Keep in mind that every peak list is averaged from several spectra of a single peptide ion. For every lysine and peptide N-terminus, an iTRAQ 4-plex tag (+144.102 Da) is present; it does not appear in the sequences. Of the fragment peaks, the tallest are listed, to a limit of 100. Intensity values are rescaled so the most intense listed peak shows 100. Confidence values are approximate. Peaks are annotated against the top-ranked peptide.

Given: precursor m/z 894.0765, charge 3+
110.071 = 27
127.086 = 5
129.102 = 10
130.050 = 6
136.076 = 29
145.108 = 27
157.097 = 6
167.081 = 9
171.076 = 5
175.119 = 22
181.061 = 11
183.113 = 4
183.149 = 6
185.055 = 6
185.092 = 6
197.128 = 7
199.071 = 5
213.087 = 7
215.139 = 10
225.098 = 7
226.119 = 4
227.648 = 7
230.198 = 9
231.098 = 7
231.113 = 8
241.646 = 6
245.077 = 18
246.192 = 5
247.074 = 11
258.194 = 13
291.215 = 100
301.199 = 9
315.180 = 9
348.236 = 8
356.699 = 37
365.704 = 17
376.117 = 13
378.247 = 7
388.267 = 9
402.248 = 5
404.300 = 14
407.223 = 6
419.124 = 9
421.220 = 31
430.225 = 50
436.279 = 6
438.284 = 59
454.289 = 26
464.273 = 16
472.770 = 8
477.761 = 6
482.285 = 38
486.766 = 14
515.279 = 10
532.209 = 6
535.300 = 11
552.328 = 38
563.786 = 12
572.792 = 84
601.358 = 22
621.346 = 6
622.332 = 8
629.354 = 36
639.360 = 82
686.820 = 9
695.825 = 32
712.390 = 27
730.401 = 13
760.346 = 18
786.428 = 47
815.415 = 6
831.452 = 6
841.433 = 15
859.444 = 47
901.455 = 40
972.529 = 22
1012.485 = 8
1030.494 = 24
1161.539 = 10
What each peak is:
| m/z | ion |
|---|---|
| 291.215 | y(1)+ +K |
| 438.284 | y(2)+ +F |
| 552.328 | y(3)+ +N |
| 639.360 | y(4)+ +S |
| 786.428 | y(5)+ +F |
| 901.455 | y(6)+ +D |
| 1030.494 | y(7)+ +E |
| 1161.539 | y(8)+ +M |
| 258.194 | b(1)+ +I |
| 482.285 | b(3)+ +SH |
| 241.646 | b(3)++ |
| 629.354 | b(4)+ +F |
| 315.180 | b(4)++ |
| 730.401 | b(5)+ +T |
| 365.704 | b(5)++ |
| 859.444 | b(6)+ +E |
| 430.225 | b(6)++ |
| 972.529 | b(7)+ +I |
| 486.766 | b(7)++ |
| 515.279 | b(8)++ +G |
| 572.792 | b(9)++ +D |
| 695.825 | b(11)++ +MD |
| 760.346 | b(12)++ +E |
| 535.300 | y(3)-NH3+ |
| 621.346 | y(4)-H2O+ |
| 622.332 | y(4)-NH3+ |
| 1012.485 | y(7)-H2O+ |
| 464.273 | b(3)-H2O+ |
| 712.390 | b(5)-H2O+ |
| 356.699 | b(5)-H2O++ |
| 841.433 | b(6)-H2O+ |
| 421.220 | b(6)-H2O++ |
| 477.761 | b(7)-H2O++ |
| 563.786 | b(9)-H2O++ |
| 686.820 | b(11)-H2O++ |
| 230.198 | a(1)+ |
| 454.289 | a(3)+ |
| 601.358 | a(4)+ |
| 831.452 | a(6)+ |
| 213.087 | internal TE-H2O |
| 225.098 | internal SH |
| 231.098 | internal TE |
| 245.077 | internal DE |
| 247.074 | internal DM |
| 376.117 | internal MDE |
| 419.124 | internal GDMD |
| 110.071 | immonium H |
| 145.108 | intact tag |
Sequence: ISHFTEIGDMDEMEDFSNFK [high, 99%]
Molecular formula: C112[13C]6H174N26[15N]2O39S2
Backbone bonds with an ion: 17 of 19
Order taken from the database: S2-H3, M10-D11

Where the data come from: The material is from Plasmodium falciparum. The experiment used HCD for fragmentation.